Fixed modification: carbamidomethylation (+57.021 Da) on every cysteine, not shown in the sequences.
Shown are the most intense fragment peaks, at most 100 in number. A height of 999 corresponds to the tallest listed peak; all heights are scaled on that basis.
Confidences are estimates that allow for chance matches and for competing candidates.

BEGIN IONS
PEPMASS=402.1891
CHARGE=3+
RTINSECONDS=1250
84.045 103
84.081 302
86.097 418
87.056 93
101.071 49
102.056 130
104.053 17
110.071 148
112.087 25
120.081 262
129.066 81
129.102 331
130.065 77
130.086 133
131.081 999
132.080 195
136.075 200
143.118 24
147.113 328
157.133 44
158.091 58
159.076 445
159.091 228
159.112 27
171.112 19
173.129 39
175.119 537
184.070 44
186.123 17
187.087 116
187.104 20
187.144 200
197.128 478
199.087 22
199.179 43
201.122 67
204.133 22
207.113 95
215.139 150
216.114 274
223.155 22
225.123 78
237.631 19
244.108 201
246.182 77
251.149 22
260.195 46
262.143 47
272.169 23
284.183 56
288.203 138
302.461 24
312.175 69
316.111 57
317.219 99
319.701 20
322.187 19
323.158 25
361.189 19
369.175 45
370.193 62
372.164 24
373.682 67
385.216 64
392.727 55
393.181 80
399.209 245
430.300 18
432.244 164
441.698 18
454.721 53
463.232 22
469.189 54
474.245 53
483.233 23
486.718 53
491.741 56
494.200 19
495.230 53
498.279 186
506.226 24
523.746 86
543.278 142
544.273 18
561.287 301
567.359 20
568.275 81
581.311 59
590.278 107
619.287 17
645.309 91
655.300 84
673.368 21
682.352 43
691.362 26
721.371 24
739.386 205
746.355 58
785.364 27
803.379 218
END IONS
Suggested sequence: SAGWGTM[+15.9949]VSHR
Reliability: 99%
Other contenders: none close
Mods: oxidation on M7
Theoretical neutral mass: 1203.5455 Da
Mass error: -0.0 ppm
Share of listed intensity explained: 35%
Order not fixed by the main ion series: S1-A2
What each peak is: 175.119 [y1], 312.175 [y2], 399.209 [y3], 498.279 [y4], 645.309 [y5], 323.158 [y5^2], 746.355 [y6], 373.682 [y6^2], 803.379 [y7], 495.230 [y8^2], 523.746 [y9^2], 159.076 [b2], 158.091 [y1-17], 581.311 [y5-64], 785.364 [y7-18], 393.181 [y7-18^2], 463.232 [y8-64^2], 486.718 [y8-17^2], 491.741 [y9-64^2], 131.081 [a2], 372.164 [int(AGWG)], 104.053 [immonium M], 110.071 [immonium H], 112.087 [immonium R-17], 159.091 [immonium W]

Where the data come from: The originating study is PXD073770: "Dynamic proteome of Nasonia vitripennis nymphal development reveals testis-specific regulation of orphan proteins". Sample organism: Nasonia vitripennis. The proteins underwent trypsin digestion. Instrument = Q Exactive HF.